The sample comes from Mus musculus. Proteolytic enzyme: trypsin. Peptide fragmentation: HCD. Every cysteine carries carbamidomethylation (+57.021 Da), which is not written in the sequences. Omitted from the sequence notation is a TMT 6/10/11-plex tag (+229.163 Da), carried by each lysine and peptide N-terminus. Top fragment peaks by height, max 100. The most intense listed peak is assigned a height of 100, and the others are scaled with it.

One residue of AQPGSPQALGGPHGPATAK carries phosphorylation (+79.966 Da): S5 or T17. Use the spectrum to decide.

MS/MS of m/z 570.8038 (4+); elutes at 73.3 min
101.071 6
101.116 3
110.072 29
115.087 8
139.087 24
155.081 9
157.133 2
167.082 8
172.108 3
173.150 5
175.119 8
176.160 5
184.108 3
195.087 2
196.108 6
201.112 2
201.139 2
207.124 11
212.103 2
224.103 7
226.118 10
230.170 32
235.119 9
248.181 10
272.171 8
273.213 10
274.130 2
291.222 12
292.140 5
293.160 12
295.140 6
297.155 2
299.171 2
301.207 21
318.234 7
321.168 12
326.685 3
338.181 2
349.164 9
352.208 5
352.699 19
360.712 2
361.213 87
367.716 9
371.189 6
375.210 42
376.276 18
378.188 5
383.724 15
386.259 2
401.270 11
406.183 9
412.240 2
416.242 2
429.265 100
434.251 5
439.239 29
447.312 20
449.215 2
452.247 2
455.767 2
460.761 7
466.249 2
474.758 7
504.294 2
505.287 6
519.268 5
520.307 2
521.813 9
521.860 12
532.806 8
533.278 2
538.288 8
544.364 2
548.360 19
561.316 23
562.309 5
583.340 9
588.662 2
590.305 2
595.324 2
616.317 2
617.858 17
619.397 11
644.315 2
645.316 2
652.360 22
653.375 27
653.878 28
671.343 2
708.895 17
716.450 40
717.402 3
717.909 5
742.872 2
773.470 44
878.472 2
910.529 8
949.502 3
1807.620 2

y12++ at 653.375, y5 at 716.450 and y6 at 773.470 can be matched with the modification on S5, but not with it on T17. Answer: S5 (AQPGS[+79.9663]PQALGGPHGPATAK).

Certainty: near certain, 99%
Labelled peaks: imm(Q) 101.071, imm(H) 110.072, PG internal 155.081, HG internal 195.087, PH-CO internal 207.124, GGP internal 212.103, QP internal 226.118, intact tag 230.170, PH internal 235.119, a1 273.213, GPH internal 292.140, PQA internal 297.155, ALGG internal 299.171, b1 301.207, GGPH internal 349.164, y1 376.276, a2 401.270, y11+++ 412.240, b2 429.265, y2 447.312, y7++ 455.767, y8++ 504.294, y9++ 532.806, y3 548.360, y10++ 561.316, b4 583.340, y11++ 617.858, y4 619.397, b5-H3PO4 652.360, y12++ 653.375, y12++ isotope 653.878, y13-NH3++ 708.895, y5 716.450, y13++ 717.402, y13++ isotope 717.909, y6 773.470, y7 910.529